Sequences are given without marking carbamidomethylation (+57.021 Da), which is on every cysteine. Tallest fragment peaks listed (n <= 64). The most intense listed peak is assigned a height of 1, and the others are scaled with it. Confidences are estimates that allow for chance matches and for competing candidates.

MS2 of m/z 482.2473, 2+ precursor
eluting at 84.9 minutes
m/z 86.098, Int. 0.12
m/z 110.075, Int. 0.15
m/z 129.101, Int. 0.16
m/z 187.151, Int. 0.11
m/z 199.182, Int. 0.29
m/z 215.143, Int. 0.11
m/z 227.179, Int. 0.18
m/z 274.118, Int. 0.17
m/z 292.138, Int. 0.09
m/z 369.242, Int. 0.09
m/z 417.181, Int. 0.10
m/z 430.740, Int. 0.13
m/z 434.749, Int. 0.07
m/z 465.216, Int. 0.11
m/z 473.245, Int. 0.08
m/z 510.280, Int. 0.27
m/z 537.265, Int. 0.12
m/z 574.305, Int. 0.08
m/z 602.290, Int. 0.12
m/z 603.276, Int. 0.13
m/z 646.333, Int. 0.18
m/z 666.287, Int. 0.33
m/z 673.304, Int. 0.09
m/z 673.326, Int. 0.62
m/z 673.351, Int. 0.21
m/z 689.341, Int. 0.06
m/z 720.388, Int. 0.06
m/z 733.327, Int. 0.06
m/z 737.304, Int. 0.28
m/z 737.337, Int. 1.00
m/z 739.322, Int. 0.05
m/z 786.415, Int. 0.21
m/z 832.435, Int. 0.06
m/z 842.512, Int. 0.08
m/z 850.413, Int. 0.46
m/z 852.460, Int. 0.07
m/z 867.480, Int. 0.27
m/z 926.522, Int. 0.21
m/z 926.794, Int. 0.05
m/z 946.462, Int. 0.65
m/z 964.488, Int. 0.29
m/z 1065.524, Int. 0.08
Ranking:
  ILAEM(ox)QSR, probability 0.99
Calculated mass: 962.4855 Da; Intensity explained: 39%; Backbone bonds with an ion: 5 of 7; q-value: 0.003; Neutral mass: 962.480 Da
Peak labels:
| m/z | ion |
|---|---|
| 86.098 | L/I immonium |
| 199.182 | a2 |
| 227.179 | b2 |
| 417.181 | y7-NH3(2+) |
| 473.245 | precursor-H2O(2+) |
| 537.265 | y4 |
| 574.305 | b5 |
| 602.290 | y5-CH4SO |
| 666.287 | y5 |
| 737.337 | y6 |
| 786.415 | y7-CH4SO |
| 832.435 | y7-H2O |
| 850.413 | y7 |

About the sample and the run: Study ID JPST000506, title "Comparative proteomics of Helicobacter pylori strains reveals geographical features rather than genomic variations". The sample: organism: Helicobacter pylori. The digest was prepared with trypsin.